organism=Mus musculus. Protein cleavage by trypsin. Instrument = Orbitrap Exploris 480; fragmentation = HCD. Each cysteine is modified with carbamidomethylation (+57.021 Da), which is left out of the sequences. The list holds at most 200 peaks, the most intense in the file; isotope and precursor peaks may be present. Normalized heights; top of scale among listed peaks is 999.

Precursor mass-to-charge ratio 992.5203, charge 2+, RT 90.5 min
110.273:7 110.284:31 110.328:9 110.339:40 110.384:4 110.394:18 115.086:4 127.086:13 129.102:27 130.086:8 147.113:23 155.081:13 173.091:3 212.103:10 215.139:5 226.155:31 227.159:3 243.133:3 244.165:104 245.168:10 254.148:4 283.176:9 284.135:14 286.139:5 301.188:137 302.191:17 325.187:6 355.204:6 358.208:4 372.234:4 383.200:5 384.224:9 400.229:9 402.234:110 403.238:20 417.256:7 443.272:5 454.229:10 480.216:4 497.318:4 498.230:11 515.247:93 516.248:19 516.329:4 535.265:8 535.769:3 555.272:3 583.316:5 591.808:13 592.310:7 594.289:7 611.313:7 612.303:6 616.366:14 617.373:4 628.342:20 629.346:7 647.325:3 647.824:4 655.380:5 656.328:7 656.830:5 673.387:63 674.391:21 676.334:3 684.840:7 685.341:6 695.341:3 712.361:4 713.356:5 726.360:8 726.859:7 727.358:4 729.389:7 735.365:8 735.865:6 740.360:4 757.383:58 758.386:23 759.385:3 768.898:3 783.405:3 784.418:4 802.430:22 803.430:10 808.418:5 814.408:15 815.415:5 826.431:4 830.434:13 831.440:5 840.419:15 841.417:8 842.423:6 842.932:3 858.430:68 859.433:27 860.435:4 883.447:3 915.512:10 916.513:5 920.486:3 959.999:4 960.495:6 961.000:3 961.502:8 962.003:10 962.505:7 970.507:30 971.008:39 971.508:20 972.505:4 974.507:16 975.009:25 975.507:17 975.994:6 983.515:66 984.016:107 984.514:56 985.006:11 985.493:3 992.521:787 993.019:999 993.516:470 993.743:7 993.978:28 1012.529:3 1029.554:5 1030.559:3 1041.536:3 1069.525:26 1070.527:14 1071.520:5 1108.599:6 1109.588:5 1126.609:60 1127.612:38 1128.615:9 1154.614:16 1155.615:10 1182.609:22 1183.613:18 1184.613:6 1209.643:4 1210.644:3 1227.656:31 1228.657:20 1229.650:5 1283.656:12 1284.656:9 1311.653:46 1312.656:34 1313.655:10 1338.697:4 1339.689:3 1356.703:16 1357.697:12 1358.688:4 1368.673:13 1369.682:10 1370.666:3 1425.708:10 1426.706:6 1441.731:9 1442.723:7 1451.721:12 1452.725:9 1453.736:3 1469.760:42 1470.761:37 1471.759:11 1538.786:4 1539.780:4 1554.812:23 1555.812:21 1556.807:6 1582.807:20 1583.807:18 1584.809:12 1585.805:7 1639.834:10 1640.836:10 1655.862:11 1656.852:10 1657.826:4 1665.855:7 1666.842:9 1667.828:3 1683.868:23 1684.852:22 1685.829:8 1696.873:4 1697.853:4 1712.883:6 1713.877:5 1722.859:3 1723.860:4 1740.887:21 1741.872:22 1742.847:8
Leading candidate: GSRVDIETPNLEGTLTGPK
Estimated confidence: 99%
Modifications: none | Calculated mass: 1983.0273 Da | Precursor mass error: -0.6 ppm | Intensity explained: 83% | From protein: AHNAK nucleoprotein (Ahnak, E9Q616) | Neutral mass: 1983.026 Da
Fragment assignments: 147.113 y1, 244.165 y2, 301.188 y3, 402.234 y4, 616.366 y6, 673.387 y7, 802.430 y8, 915.512 y9, 1029.554 y10, 1126.609 y11, 1227.656 y12, 1356.703 y13, 920.486 y17 2+, 400.229 b4, 628.342 b6, 757.383 b7, 858.430 b8, 1069.525 b10, 535.265 b10 2+, 1182.609 b11, 591.808 b11 2+, 1311.653 b12, 656.328 b12 2+, 1368.673 b13, 684.840 b13 2+, 735.365 b14 2+, 1582.807 b15, 1740.887 b17, 129.102 y1-H2O, 130.086 y1-NH3, 226.155 y2-H2O, 283.176 y3-H2O, 384.224 y4-H2O, 655.380 y7-H2O, 784.418 y8-H2O, 1012.529 y10-NH3, 1108.599 y11-H2O, 1109.588 y11-NH3, 1209.643 y12-H2O, 1338.697 y13-H2O, 284.135 b3-NH3, 383.200 b4-NH3, 498.230 b5-NH3, 611.313 b6-NH3, 740.360 b7-NH3, 840.419 b8-H2O, 647.325 b12-H2O 2+, 1451.721 b14-H2O, 726.360 b14-H2O 2+, 1665.855 b16-H2O, 1722.859 b17-H2O, 1723.860 b17-NH3, 372.234 a4, 729.389 a7, 830.434 a8, 1041.536 a10, 1154.614 a11, 1283.656 a12, 1554.812 a15, 1712.883 a17, 983.515 precursor-H2O 2+, 992.521 precursor 2+, 127.086 GP-CO internal, 155.081 GP internal, 212.103 PN internal, 215.139 TL internal, 243.133 IE internal, 325.187 PNL internal, 454.229 PNLE internal, 227.159 y2-H2O iso1, 245.168 y2 iso1, 302.191 y3 iso1, 403.238 y4 iso1, 535.769 b10 2+ iso1, 592.310 b11 2+ iso1, 617.373 y6 iso1, 629.346 b6 iso1, 647.824 b12-H2O 2+ iso1, 656.830 b12 2+ iso1, 674.391 y7 iso1, 685.341 b13 2+ iso1, 726.859 b14-H2O 2+ iso1, 727.358 b14-H2O 2+ iso2, 735.865 b14 2+ iso1, 758.386 b7 iso1, 759.385 b7 iso2, 803.430 y8 iso1, 831.440 a8 iso1, 841.417 b8-H2O iso1, 842.423 b8-H2O iso2, 859.433 b8 iso1, 860.435 b8 iso2, 916.513 y9 iso1, 984.016 precursor-H2O 2+ iso1, 984.514 precursor-H2O 2+ iso2, 993.019 precursor 2+ iso1, 993.516 precursor 2+ iso2, 1030.559 y10 iso1, 1070.527 b10 iso1, 1127.612 y11 iso1, 1128.615 y11 iso2, 1155.615 a11 iso1, 1183.613 b11 iso1, 1184.613 b11 iso2, 1210.644 y12-H2O iso1, 1228.657 y12 iso1, 1229.650 y12 iso2, 1284.656 a12 iso1, 1312.656 b12 iso1, 1313.655 b12 iso2, 1339.689 y13-H2O iso1, 1357.697 y13 iso1, 1369.682 b13 iso1, 1452.725 b14-H2O iso1, 1453.736 b14-H2O iso2, 1555.812 a15 iso1, 1556.807 a15 iso2, 1583.807 b15 iso1, 1584.809 b15 iso2, 1585.805 b15 iso3, 1713.877 a17 iso1